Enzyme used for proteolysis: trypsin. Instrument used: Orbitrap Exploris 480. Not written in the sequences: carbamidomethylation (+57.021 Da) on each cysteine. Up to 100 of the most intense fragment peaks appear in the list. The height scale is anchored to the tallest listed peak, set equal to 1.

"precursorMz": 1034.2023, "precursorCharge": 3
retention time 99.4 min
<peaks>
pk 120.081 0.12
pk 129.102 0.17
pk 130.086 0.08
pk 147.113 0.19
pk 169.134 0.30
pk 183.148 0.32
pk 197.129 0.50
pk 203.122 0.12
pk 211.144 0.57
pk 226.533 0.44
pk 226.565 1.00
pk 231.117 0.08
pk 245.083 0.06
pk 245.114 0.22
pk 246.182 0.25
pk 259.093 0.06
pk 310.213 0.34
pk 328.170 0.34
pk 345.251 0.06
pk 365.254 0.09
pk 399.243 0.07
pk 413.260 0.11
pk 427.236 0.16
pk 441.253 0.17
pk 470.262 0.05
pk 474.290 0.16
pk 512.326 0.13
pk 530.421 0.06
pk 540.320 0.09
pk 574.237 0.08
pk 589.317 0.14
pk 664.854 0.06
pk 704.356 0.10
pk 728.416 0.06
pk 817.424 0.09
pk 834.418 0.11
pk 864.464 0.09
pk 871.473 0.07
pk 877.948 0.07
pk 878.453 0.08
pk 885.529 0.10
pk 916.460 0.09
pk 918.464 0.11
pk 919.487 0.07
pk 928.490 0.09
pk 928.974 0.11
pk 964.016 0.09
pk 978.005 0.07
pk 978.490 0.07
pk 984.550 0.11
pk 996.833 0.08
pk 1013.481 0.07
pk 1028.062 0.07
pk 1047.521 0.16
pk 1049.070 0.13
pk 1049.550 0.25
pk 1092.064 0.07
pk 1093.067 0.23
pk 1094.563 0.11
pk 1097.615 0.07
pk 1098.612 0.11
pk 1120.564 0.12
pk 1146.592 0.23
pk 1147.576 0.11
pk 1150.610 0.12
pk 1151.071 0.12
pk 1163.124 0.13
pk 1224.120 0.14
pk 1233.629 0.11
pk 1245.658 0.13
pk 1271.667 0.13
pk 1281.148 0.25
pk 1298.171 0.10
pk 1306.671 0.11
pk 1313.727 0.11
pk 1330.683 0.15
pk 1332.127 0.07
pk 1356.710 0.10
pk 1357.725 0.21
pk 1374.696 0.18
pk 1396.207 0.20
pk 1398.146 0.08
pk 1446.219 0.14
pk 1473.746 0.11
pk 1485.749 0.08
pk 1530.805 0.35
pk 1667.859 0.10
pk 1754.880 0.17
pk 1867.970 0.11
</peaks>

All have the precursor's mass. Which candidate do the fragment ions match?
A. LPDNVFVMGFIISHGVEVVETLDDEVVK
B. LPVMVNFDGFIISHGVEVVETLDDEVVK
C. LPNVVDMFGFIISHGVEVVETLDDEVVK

The answer is B.

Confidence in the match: very strong
Peak labels:
m/z 147.113: y1 +K
m/z 246.182: y2 +V
m/z 345.251: y3 +V
m/z 474.290: y4 +E
m/z 589.317: y5 +D
m/z 704.356: y6 +D
m/z 817.424: y7 +L
m/z 918.464: y8 +T
m/z 1047.521: y9 +E
m/z 1146.592: y10 +V
m/z 1245.658: y11 +V
m/z 1374.696: y12 +E
m/z 1473.746: y13 +V
m/z 1530.805: y14 +G
m/z 1667.859: y15 +H
m/z 834.418: y15++
m/z 1754.880: y16 +S
m/z 877.948: y16++
m/z 1867.970: y17 +I
m/z 1093.067: y20++ +GFI
m/z 1224.120: y22++ +FD
m/z 1281.148: y23++ +N
m/z 1330.683: y24++ +V
m/z 1396.207: y25++ +M
m/z 211.144: b2 +LP
m/z 310.213: b3 +V
m/z 441.253: b4 +M
m/z 540.320: b5 +V
m/z 916.460: b8 +NFD
m/z 1120.564: b10 +GF
m/z 1233.629: b11 +I
m/z 928.490: b17++
m/z 978.005: b18++ +V
m/z 1092.064: b20++ +VE
m/z 129.102: y1-H2O
m/z 130.086: y1-NH3
m/z 1356.710: y12-H2O
m/z 1485.749: y27-NH3++
m/z 919.487: b17-H2O++
m/z 183.148: a2
m/z 413.260: a4
m/z 512.326: a5
m/z 169.134: int(PV-CO)
m/z 197.129: int(PV)
m/z 203.122: int(VM-CO)
m/z 231.117: int(VM)
m/z 328.170: int(PVM)
m/z 427.236: int(PVMV)
m/z 120.081: immonium F
m/z 878.453: y16++ 13C